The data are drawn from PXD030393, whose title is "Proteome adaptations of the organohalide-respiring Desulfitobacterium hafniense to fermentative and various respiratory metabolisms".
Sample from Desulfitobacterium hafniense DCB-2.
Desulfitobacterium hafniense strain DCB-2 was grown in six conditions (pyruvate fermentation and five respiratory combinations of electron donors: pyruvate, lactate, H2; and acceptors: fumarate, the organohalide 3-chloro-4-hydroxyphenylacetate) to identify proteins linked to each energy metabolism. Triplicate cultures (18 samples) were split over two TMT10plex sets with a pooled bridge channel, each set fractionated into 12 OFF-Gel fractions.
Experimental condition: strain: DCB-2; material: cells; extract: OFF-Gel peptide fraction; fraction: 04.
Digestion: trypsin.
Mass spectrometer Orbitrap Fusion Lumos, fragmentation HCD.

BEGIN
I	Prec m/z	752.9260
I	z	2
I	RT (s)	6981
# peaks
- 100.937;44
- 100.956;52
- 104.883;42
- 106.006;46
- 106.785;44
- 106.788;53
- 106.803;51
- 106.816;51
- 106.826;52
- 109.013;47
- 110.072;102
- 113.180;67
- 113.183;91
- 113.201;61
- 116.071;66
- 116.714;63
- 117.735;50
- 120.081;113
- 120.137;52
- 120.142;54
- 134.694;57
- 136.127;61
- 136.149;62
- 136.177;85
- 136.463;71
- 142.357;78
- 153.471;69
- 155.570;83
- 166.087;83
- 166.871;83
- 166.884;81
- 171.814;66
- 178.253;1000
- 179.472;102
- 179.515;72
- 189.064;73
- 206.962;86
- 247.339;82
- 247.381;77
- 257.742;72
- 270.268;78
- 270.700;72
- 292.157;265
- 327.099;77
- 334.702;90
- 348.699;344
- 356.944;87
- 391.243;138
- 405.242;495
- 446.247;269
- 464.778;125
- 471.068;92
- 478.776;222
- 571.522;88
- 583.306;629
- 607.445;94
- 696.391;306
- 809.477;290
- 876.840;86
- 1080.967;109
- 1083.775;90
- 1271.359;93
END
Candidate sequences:
1) (tmt)-TDHILFIAAGAF, 99%
Chemical formula: C69[13C]4H110N15[15N]O18 | Calculated monoisotopic mass: 1503.8289 Da | Matched intensity: 26% | Bond coverage: 6 of 11 | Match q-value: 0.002 | Source protein: ATP-dependent protease ATPase subunit HslU (hslU, B8FRG8) | Residues: 313-324 | Organism: Desulfitobacterium hafniense
Explained peaks: immonium H at 110.072; immonium F at 120.081; y1 at 166.087; b2 at 446.247; b6++ at 478.776; b3 at 583.306; b4 at 696.391; b5 at 809.477